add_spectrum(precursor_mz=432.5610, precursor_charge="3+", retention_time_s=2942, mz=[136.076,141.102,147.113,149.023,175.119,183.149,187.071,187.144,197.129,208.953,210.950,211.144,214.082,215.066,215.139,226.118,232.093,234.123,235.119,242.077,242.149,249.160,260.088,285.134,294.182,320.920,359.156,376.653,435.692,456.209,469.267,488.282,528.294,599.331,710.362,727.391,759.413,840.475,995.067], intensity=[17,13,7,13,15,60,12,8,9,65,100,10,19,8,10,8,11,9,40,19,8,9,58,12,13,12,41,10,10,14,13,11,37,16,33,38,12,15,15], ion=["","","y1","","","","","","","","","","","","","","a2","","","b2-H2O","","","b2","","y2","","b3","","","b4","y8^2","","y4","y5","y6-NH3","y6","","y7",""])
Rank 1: [+57.0215]-SDVPIQAPHFK
Match confidence: 0.75

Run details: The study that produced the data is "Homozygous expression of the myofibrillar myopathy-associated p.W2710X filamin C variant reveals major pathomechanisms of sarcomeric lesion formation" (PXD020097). The sample derives from Mus musculus. Sample details: material: soleus muscle fiber sarcoplasm, laser-microdissected; extract: tryptic digest. The protein sample was treated with trypsin for digestion. Instrument: Q Exactive.